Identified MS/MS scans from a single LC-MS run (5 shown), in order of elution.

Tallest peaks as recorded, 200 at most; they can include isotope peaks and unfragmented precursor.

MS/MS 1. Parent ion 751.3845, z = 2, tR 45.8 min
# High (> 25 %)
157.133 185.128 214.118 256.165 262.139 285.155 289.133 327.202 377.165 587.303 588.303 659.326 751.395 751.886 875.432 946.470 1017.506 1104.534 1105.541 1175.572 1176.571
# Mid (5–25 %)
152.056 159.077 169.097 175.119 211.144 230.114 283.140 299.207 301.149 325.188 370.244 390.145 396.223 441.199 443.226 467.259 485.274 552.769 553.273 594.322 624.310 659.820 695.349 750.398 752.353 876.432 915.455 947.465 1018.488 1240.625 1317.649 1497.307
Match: LAAAASAAC(cam)KPIDDK (prob. 0.99)
Share of listed intensity explained: 79%
Ions assigned:
| m/z | ion |
|---|---|
| 262.14 | y2 |
| 377.17 | y3 |
| 587.30 | y5 |
| 875.43 | y7 |
| 946.47 | y8 |
| 1017.51 | y9 |
| 1104.53 | y10 |
| 552.77 | y10^2+ |
| 1175.57 | y11 |
| 1317.65 | y13 |
| 659.33 | y13^2+ |
| 185.13 | b2 |
| 256.17 | b3 |
| 327.20 | b4 |
| 485.27 | b6 |
| 1240.63 | b13 |
| 467.26 | b6-18 |
| 157.13 | a2 |
| 299.21 | a4 |
| 159.08 | int AS |
| 211.14 | int PI |
| 214.12 | int AAA |
| 230.11 | int AAS |
| 285.16 | int AAAA |
| 289.13 | int C(cam)K |
| 301.15 | int AAAS |
| 390.15 | int SAAC(cam) |
| 441.20 | int PIDD |
| 553.27 | y10^2+ 13C |
| 588.30 | y5 13C |
| 876.43 | y7 13C |
| 947.47 | y8 13C |
| 1105.54 | y10 13C |
| 1176.57 | y11 13C |

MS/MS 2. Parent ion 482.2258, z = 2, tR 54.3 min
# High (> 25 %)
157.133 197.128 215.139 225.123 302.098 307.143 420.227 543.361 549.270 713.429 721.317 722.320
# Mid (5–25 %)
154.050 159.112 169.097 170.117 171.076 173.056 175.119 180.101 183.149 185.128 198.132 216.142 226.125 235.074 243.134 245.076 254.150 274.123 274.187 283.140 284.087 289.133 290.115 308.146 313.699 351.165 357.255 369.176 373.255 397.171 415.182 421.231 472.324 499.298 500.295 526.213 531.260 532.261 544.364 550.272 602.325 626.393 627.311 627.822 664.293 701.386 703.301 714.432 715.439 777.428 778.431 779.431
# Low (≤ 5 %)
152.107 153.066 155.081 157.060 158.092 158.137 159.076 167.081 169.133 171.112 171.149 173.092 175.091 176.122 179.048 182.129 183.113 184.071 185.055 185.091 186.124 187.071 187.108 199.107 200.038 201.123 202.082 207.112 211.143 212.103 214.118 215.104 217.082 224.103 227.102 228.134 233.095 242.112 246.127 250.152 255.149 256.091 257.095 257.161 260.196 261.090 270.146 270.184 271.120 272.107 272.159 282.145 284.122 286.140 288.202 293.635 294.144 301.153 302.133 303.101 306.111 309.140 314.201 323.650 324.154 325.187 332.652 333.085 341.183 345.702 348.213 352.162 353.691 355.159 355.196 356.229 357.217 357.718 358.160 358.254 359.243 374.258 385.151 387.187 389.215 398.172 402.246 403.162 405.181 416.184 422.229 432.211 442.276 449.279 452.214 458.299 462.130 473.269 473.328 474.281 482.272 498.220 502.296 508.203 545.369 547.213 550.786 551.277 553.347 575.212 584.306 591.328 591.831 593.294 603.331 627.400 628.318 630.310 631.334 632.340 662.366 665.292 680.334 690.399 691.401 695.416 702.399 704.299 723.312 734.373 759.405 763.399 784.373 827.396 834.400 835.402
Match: ELGDELC(cam)K (prob. 0.99)
Share of listed intensity explained: 41%
Ions assigned:
| m/z | ion |
|---|---|
| 307.14 | y2 |
| 420.23 | y3 |
| 549.27 | y4 |
| 664.29 | y5 |
| 332.65 | y5^2+ |
| 721.32 | y6 |
| 834.40 | y7 |
| 243.13 | b2 |
| 415.18 | b4 |
| 289.13 | y2-18 |
| 290.12 | y2-17 |
| 531.26 | y4-18 |
| 323.65 | y5-18^2+ |
| 703.30 | y6-18 |
| 225.12 | b2-18 |
| 282.15 | b3-18 |
| 397.17 | b4-18 |
| 526.21 | b5-18 |
| 215.14 | a2 |
| 272.16 | a3 |
| 387.19 | a4 |
| 284.09 | int GDE-18 |
| 286.14 | int LGD |
| 302.10 | int GDE |
| 358.16 | int DEL |
| 385.15 | int ELC(cam)-18 |
| 403.16 | int ELC(cam) |
| 216.14 | a2 13C |
| 226.13 | b2-18 13C |
| 303.10 | int GDE 13C |
| 308.15 | y2 13C |
| 398.17 | b4-18 13C |
| 416.18 | b4 13C |
| 421.23 | y3 13C |
| 532.26 | y4-18 13C |
| 550.27 | y4 13C |
| 551.28 | y4 13C2 |
| 665.29 | y5 13C |
| 704.30 | y6-18 13C |
| 722.32 | y6 13C |
| 835.40 | y7 13C |

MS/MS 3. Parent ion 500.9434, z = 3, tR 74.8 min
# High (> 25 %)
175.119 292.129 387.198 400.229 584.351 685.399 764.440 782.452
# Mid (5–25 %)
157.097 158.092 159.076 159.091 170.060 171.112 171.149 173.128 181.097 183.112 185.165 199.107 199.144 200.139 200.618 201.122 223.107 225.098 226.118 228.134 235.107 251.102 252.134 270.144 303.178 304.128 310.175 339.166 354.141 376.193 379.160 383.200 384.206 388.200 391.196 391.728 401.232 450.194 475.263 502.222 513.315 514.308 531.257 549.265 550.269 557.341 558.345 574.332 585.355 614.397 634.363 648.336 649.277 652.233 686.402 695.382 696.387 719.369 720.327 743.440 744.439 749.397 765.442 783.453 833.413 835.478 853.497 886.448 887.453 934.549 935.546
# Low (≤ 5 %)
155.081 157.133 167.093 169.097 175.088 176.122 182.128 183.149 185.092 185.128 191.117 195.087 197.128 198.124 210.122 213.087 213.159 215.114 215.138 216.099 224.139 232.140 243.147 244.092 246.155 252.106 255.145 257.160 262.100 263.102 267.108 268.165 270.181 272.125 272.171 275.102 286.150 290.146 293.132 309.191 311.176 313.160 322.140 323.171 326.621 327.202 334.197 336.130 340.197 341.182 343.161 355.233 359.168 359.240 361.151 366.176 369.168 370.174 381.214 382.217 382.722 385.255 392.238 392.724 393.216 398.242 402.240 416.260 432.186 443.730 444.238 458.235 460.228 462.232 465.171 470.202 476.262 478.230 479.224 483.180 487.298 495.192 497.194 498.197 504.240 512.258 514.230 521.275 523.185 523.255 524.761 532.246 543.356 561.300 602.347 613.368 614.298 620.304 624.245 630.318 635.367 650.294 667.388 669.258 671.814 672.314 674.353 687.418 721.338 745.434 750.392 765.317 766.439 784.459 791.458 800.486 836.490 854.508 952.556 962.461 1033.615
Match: ASYQVVAPTALPQR (prob. 0.99)
Share of listed intensity explained: 58%
Ions assigned:
| m/z | ion |
|---|---|
| 175.12 | y1 |
| 303.18 | y2 |
| 400.23 | y3 |
| 200.62 | y3^2+ |
| 513.32 | y4 |
| 257.16 | y4^2+ |
| 584.35 | y5 |
| 685.40 | y6 |
| 782.45 | y7 |
| 391.73 | y7^2+ |
| 853.50 | y8 |
| 952.56 | y9 |
| 159.08 | b2 |
| 322.14 | b3 |
| 450.19 | b4 |
| 549.27 | b5 |
| 648.34 | b6 |
| 719.37 | b7 |
| 158.09 | y1-17 |
| 286.15 | y2-17 |
| 382.22 | y3-18 |
| 383.20 | y3-17 |
| 667.39 | y6-18 |
| 334.20 | y6-18^2+ |
| 764.44 | y7-18 |
| 835.48 | y8-18 |
| 934.55 | y9-18 |
| 1033.62 | y10-18 |
| 304.13 | b3-18 |
| 432.19 | b4-18 |
| 531.26 | b5-18 |
| 630.32 | b6-18 |
| 521.28 | a5 |
| 157.13 | int AL-28 |
| 169.10 | int AP |
| 171.11 | int VA |
| 171.15 | int VV-28 |
| 181.10 | int PT-18 |
| 185.13 | int AL |
| 198.12 | int PQ-28 |
| 199.11 | int PT |
| 199.14 | int VV |
| 200.14 | int QV-28 |
| 223.11 | int SY-28 |
| 226.12 | int PQ |
| 228.13 | int QV |
| 251.10 | int SY |
| 252.13 | int APT-18 |
| 268.17 | int VAP |
| 270.14 | int APT |
| 270.18 | int VVA |
| 292.13 | int YQ |
| 327.20 | int QVV |
| 341.18 | int APTA |
| 361.15 | int SYQ-18 |
| 379.16 | int SYQ |
| 391.20 | int YQV |
| 398.24 | int QVVA |
| 478.23 | int SYQV |
| 176.12 | y1 13C |
| 293.13 | int YQ 13C |
| 384.21 | y3-17 13C |
| 401.23 | y3 13C |
| 550.27 | b5 13C |
| 585.36 | y5 13C |
| 686.40 | y6 13C |
| 765.44 | y7-18 13C |
| 783.45 | y7 13C |
| 784.46 | y7 13C2 |
| 854.51 | y8 13C |
| 935.55 | y9-18 13C |
Looks chimeric with: WESHEIAFDPDR/3 at m/z 501.23, with y2 290.15, y3 387.20, y4 502.22, b5 669.26, y6 720.33, y7 833.41, y8 962.46

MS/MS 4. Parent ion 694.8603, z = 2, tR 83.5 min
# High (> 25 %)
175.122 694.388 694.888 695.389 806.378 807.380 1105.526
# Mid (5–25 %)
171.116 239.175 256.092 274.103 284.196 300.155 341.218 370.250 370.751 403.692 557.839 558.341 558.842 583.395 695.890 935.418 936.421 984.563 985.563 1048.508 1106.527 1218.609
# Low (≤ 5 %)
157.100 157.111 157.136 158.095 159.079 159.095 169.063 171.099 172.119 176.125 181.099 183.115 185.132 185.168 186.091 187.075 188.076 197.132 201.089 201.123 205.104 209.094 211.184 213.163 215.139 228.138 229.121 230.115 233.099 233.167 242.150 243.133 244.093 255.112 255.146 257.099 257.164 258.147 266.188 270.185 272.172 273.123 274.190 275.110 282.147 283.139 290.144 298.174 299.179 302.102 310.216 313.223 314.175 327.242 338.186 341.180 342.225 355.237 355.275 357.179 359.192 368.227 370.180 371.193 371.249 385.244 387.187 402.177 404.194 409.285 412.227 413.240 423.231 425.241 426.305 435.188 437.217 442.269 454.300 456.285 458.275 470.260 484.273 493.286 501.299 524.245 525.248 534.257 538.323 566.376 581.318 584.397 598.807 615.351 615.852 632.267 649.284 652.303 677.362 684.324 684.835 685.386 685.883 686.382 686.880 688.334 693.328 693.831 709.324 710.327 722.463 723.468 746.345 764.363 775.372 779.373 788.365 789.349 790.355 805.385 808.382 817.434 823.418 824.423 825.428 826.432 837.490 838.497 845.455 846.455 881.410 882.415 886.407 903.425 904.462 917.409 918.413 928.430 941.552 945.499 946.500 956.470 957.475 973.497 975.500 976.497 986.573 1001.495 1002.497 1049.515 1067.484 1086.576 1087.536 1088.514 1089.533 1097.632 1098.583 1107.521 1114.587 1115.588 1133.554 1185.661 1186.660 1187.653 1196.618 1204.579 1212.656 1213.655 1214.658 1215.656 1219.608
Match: AVIGLEPGQSFDR (prob. 0.99)
Share of listed intensity explained: 31%
Ions assigned:
| m/z | ion |
|---|---|
| 290.14 | y2 |
| 437.22 | y3 |
| 524.25 | y4 |
| 652.30 | y5 |
| 709.32 | y6 |
| 806.38 | y7 |
| 403.69 | y7^2+ |
| 935.42 | y8 |
| 1048.51 | y9 |
| 1105.53 | y10 |
| 1218.61 | y11 |
| 284.20 | b3 |
| 341.22 | b4 |
| 454.30 | b5 |
| 788.37 | y7-18 |
| 789.35 | y7-17 |
| 917.41 | y8-18 |
| 266.19 | b3-18 |
| 313.22 | a4 |
| 426.31 | a5 |
| 215.14 | int LE-28 |
| 243.13 | int LE |
| 283.14 | int PGQ |
| 300.16 | int GLE |
| 413.24 | int IGLE |
| 632.27 | int PGQSFD |
| 342.23 | b4 13C |
| 404.19 | y7^2+ 13C |
| 525.25 | y4 13C |
| 710.33 | y6 13C |
| 790.36 | y7-17 13C |
| 807.38 | y7 13C |
| 808.38 | y7 13C2 |
| 918.41 | y8-18 13C |
| 936.42 | y8 13C |
| 1049.52 | y9 13C |
| 1106.53 | y10 13C |
| 1107.52 | y10 13C2 |
| 1219.61 | y11 13C |
Looks chimeric with: ASDIFDRPVLVR/2 at m/z 694.39, with b3 274.10, b4 387.19, b5 534.26, y5 583.40, b6 649.28, b7 805.39, b10 1114.59, b11 1213.66

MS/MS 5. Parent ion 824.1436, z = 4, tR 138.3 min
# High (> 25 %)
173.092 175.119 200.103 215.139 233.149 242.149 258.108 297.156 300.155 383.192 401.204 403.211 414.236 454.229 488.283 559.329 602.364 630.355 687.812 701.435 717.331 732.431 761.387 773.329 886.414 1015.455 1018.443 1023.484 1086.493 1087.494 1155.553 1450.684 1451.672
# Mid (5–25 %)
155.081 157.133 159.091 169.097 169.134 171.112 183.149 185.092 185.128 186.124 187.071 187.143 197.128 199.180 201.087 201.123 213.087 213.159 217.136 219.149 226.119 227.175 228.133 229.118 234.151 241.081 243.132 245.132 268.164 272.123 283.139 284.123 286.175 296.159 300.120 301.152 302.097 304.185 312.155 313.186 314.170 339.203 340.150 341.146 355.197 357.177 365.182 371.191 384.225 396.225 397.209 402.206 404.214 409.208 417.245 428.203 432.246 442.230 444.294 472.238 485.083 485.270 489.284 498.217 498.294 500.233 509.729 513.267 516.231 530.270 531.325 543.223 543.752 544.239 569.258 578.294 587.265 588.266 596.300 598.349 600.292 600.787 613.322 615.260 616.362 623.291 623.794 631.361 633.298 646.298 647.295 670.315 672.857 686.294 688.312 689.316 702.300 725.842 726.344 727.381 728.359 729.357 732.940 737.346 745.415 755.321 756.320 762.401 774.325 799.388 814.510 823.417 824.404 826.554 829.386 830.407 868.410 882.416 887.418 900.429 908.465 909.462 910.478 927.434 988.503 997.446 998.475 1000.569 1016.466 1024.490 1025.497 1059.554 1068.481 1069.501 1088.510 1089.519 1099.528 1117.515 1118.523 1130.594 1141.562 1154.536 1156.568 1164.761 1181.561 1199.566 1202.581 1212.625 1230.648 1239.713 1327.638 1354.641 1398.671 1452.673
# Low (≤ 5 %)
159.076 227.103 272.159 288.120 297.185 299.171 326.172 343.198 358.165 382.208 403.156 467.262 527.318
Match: MLDEKGDSAAVQEVAAEVPAQMDFMAAALER (prob. 0.90)
Share of listed intensity explained: 28%
Ions assigned:
| m/z | ion |
|---|---|
| 175.12 | y1 |
| 417.25 | y3 |
| 488.28 | y4 |
| 559.33 | y5 |
| 630.36 | y6 |
| 761.39 | y7 |
| 908.47 | y8 |
| 1023.48 | y9 |
| 1154.54 | y10 |
| 1450.68 | y13 |
| 725.84 | y13^2+ |
| 245.13 | b2 |
| 1018.44 | b10 |
| 509.73 | b10^2+ |
| 1117.52 | b11 |
| 623.29 | b12^2+ |
| 687.81 | b13^2+ |
| 737.35 | b14^2+ |
| 613.32 | y6-17 |
| 569.26 | y10-17^2+ |
| 717.33 | y13-17^2+ |
| 799.39 | b16-18^2+ |
| 217.14 | a2 |
| 1089.52 | a11 |
| 242.15 | int AAV |
| 268.16 | int VPA |
| 272.12 | int AAE |
| 296.16 | int ALE-18 |
| 297.16 | int PAQ |
| 299.17 | int AVQ |
| 300.16 | int EVA |
| 301.15 | int KGD |
| 314.17 | int ALE |
| 326.17 | int EVP |
| 357.18 | int VQE |
| 371.19 | int EVAA |
| 396.23 | int VPAQ |
| 397.21 | int AEVP |
| 543.22 | int PAQMD |
| 489.28 | y4 13C |
| 631.36 | y6 13C |
| 688.31 | b13^2+ 13C |
| 726.34 | y13^2+ 13C |
| 909.46 | y8 13C |
| 1024.49 | y9 13C |
| 1025.50 | y9 13C2 |
| 1118.52 | b11 13C |

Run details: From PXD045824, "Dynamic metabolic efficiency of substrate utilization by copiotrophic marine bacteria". Species in the dataset: Alteromonas macleodii and Ruegeria pomeroyi DSS-3. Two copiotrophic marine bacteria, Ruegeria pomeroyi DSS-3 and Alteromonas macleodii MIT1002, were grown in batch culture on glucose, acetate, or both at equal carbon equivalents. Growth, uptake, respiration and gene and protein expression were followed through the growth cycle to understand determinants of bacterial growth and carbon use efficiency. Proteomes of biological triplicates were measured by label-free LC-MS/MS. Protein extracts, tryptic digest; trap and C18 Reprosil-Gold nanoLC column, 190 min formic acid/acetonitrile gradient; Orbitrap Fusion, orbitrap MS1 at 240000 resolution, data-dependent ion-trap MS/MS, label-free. Recorded for this sample: strain: DSS-3; material: cells; medium: acetate. Digested with trypsin. Measured on Orbitrap Fusion.